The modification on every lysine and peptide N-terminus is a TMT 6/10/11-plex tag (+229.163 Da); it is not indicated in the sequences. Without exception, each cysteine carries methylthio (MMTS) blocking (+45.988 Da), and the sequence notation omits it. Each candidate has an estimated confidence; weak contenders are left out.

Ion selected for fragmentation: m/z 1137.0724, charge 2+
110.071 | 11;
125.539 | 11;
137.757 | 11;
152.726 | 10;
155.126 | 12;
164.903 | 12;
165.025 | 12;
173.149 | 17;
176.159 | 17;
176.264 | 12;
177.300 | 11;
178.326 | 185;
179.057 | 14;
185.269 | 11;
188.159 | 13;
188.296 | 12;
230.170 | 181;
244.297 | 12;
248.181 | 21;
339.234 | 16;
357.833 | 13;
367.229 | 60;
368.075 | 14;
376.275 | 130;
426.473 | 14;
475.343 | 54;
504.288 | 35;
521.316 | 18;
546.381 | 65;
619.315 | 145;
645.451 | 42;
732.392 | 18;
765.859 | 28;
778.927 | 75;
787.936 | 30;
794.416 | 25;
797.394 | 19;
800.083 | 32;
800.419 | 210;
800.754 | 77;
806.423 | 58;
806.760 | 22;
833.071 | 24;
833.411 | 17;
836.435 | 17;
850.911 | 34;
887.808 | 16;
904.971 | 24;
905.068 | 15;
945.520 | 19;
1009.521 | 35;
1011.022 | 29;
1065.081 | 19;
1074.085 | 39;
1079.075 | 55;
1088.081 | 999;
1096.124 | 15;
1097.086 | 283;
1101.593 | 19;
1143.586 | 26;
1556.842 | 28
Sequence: HHDLGRES(ph)EEEVAVK
Match confidence: high
Molecular formula: C88[13C]8H156N25[15N]2O34P; Monoisotopic mass: 2272.1255 Da; Matched intensity: 58%; Cleavages seen: 9 of 14; Source protein: Histidine rich calcium binding protein (Hrc, G5E8J6); Protein's organism: Mus musculus; Specificity: one end was not made by the enzyme
Assigned peaks:
* 1088.081 = p-H3PO4 2+
* 230.170 = intact tag
* 619.315 = b_3
* 376.275 = y_1
* 778.927 = y_12-H3PO4 2+
* 546.381 = y_3
* 367.229 = b_1
* 475.343 = y_2
* 645.451 = y_4
* 504.288 = b_2
* 850.911 = b_13-H3PO4 2+
* 765.859 = b_11-H3PO4 2+
* 1556.842 = y_12-H3PO4
* 1143.586 = b_8-H3PO4
* 904.971 = y_14-H3PO4 2+
* 1101.593 = y_8-H3PO4
* 945.520 = b_6
* 732.392 = b_4
* 836.435 = y_13-H3PO4 2+
* 339.234 = a_1
* 110.071 = immonium H

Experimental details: Material from Mus musculus was analysed. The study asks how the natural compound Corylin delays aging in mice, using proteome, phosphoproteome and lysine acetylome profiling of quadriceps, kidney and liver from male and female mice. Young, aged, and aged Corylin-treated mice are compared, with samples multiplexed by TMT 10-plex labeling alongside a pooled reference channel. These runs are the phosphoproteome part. The proteins had been digested by trypsin. What were the spectra measured on? Orbitrap Fusion Lumos.